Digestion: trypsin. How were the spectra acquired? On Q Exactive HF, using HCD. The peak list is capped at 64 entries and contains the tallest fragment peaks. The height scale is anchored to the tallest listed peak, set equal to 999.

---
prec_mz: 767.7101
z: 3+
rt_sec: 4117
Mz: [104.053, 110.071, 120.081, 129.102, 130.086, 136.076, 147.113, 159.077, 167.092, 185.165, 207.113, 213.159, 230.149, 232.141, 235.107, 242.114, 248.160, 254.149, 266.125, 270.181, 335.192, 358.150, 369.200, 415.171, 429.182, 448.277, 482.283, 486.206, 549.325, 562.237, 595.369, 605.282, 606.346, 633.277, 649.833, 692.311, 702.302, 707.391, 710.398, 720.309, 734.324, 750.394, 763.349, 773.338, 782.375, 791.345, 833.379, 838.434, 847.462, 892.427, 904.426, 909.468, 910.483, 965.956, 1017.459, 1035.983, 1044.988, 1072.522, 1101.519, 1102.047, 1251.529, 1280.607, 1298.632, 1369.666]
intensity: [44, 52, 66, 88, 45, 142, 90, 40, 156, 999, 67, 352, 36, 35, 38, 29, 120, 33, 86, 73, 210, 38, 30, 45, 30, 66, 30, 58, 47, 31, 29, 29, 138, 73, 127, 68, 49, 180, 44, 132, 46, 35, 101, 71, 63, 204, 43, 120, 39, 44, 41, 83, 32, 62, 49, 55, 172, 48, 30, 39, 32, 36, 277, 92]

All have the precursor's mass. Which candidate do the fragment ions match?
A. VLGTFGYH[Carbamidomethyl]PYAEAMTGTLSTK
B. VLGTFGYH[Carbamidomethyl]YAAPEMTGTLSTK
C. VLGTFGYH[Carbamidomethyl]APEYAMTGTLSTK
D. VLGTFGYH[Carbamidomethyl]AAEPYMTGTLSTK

VLGTFGYH[Carbamidomethyl]APEYAMTGTLSTK, choice C.

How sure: fairly confident
Assigned peaks:
185.165 a2
213.159 b2
1298.632 y12
335.192 y3
707.391 y7
1044.988 y19^2
136.076 immonium Y
606.346 y6
248.160 y2
838.434 y8
1369.666 y13
147.113 y1
129.102 y1-H2O
266.125 internal H[Carbamidomethyl]A
909.468 y9
270.181 b3
207.113 internal YA-CO
448.277 y4
120.081 immonium F
782.375 y14^2
965.956 y17^2
486.206 internal GYH[Carbamidomethyl]A
1035.983 y19-H2O^2
110.071 immonium H
1072.522 y10
549.325 y5
415.171 internal GYH[Carbamidomethyl]
130.086 y1-NH3
892.427 y16^2
104.053 immonium M
159.077 internal GT
235.107 internal YA
358.150 internal YH[Carbamidomethyl]
1280.607 y12-H2O
230.149 y2-H2O
562.237 internal FGYH[Carbamidomethyl]
1101.519 y20^2